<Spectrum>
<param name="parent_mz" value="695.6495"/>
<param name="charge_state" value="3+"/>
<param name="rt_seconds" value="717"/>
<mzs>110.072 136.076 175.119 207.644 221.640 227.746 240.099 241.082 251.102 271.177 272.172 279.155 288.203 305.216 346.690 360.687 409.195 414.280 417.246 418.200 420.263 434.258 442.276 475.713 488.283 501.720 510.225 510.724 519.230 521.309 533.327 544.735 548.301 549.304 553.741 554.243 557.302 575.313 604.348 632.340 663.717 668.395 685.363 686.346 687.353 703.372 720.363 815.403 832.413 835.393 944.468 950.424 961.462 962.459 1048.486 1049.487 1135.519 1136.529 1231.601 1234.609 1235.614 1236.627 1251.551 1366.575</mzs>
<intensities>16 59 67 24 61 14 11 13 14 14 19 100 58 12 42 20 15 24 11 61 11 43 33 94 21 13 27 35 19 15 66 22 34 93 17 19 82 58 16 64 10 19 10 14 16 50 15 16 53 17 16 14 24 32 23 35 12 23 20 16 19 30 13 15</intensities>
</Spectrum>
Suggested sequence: [+304.2071]-HDYDDSSEEQSAEIR (0.99)
Modifications: a TMTpro tag on the N-terminus; Theoretical neutral mass: 2083.9255 Da; Error: +0.6 ppm; Share of listed intensity explained: 58%; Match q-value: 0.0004; Protein: Isoform 3 of RNA-binding protein 10 (RBM10, P98175-3); Residues: 55-69; Measured neutral mass: 2083.927 Da
Peak annotations:
| m/z | ion |
|---|---|
| 175.119 | y_1 |
| 288.203 | y_2 |
| 417.246 | y_3 |
| 488.283 | y_4 |
| 575.313 | y_5 |
| 703.372 | y_6 |
| 832.413 | y_7 |
| 961.462 | y_8 |
| 1048.486 | y_9 |
| 1135.519 | y_10 |
| 442.276 | b_1 |
| 221.640 | b_1++ |
| 557.302 | b_2 |
| 279.155 | b_2++ |
| 720.363 | b_3 |
| 360.687 | b_3++ |
| 835.393 | b_4 |
| 418.200 | b_4++ |
| 950.424 | b_5 |
| 475.713 | b_5++ |
| 519.230 | b_6++ |
| 271.177 | y_2-NH3 |
| 685.363 | y_6-H2O |
| 686.346 | y_6-NH3 |
| 815.403 | y_7-NH3 |
| 409.195 | b_4-H2O++ |
| 510.225 | b_6-H2O++ |
| 553.741 | b_7-H2O++ |
| 414.280 | a_1 |
| 110.072 | H immonium |
| 136.076 | Y immonium |
| 305.216 | intact tag |
| 554.243 | b_7-H2O++ isotope |

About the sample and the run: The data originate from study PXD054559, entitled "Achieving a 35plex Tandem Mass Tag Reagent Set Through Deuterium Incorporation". This sample is of Homo sapiens origin. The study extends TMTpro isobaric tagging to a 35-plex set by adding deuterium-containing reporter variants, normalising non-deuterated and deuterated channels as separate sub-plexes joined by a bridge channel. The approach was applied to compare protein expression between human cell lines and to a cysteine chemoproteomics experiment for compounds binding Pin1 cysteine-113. Recorded for this sample: material: cells. Digest: trypsin. The experiment used HCD for fragmentation.